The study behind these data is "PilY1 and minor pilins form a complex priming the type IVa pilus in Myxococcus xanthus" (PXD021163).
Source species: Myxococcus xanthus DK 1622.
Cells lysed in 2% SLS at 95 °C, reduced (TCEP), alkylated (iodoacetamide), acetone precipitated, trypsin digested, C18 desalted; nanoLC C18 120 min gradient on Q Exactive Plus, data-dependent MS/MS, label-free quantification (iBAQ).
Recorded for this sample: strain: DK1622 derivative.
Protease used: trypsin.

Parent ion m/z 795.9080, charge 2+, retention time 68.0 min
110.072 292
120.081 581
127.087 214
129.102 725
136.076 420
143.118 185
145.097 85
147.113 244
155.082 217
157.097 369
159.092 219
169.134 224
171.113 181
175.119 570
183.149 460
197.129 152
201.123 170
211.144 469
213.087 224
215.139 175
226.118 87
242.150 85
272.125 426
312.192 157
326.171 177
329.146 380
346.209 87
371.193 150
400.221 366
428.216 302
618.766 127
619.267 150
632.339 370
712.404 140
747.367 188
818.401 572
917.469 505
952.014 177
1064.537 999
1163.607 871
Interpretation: GVDGVVFVADSQIER
Chance of being right: 0.99
Modifications: none
Monoisotopic mass: 1589.8049 Da
Mass error: -2.2 ppm
Protein match: Mutual gliding-motility protein MglA (mglA, Q1DB04)
Residues: 95-109
Organism: Myxococcus xanthus
Measured neutral mass: 1589.801 Da
Residues whose order the peaks leave open: G1-V2, S11-E14
Annotated peaks:
y9	1064.537
y10	1163.607
a2	129.102
imm F	120.081
y7	818.401
y1	175.119
y8	917.469
b3	272.125
b4	329.146
y5	632.339
b2	157.097
y3-NH3	400.221
b5	428.216
y6	747.367
internal-VA-CO	143.118
internal-VA	171.113
internal-QIE	371.193
internal-QI	242.150